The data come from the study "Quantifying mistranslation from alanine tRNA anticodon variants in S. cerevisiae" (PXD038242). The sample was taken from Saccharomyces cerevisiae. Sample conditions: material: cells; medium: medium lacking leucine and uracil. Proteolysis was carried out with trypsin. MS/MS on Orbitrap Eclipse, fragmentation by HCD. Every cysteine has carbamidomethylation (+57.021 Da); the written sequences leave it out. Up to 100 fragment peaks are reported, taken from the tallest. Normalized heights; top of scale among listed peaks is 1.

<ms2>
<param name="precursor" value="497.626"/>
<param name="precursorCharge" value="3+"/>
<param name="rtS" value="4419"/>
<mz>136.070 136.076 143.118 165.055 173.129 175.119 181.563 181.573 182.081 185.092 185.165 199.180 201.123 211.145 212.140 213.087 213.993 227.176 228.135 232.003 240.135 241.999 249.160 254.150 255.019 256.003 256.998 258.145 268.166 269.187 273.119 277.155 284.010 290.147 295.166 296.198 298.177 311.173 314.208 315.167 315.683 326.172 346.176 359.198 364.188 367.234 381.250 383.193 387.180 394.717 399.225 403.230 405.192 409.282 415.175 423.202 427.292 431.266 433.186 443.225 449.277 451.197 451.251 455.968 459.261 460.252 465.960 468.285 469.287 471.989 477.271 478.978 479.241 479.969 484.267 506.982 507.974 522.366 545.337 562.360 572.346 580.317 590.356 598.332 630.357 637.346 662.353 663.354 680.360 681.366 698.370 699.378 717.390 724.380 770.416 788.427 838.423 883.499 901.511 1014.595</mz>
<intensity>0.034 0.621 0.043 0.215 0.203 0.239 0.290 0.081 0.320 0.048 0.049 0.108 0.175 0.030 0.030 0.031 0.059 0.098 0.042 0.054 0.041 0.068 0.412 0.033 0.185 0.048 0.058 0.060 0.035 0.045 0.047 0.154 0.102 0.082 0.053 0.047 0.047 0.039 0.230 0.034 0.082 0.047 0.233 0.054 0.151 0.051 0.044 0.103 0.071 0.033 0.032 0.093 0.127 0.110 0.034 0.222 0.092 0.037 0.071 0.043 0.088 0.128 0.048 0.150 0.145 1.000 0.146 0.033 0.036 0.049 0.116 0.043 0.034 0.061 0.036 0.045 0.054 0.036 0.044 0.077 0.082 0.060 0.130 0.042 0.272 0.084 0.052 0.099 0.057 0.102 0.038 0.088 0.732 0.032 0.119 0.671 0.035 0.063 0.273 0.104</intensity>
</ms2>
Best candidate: LYSLLLASK(+42.01)GIDR, probability 0.99
Molecular formula: C68H115N17O20; Theoretical neutral mass: 1489.8504 Da; Intensity explained: 62%; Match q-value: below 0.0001; Source protein: Proteasome component ECM29 (ECM29, P38737); Organism: Saccharomyces cerevisiae; Residues the ladder does not order: L1-Y2
Peak identities:
175.119  y1
290.147  y2
403.230  y3
460.252  y4
630.357  y5
315.683  y5++
717.390  y6
359.198  y6++
788.427  y7
394.717  y7++
901.511  y8
1014.595  y9
277.155  b2
364.188  b3
477.271  b4
590.356  b5
273.119  y2-NH3
443.225  y4-NH3
699.378  y6-H2O
770.416  y7-H2O
883.499  y8-H2O
346.176  b3-H2O
459.261  b4-H2O
572.346  b5-H2O
249.160  a2
449.277  a4
562.360  a5
173.129  internal SL-CO
199.180  internal LL-CO
201.123  internal SL
227.176  internal LL
228.135  internal K(+42.01)G
240.135  internal SK(+42.01)-H2O
258.145  internal SK(+42.01)
296.198  internal SLL-H2O
314.208  internal SLL
315.167  internal SK(+42.01)G
427.292  internal SLLL
136.076  immonium Y
143.118  immonium K(ac)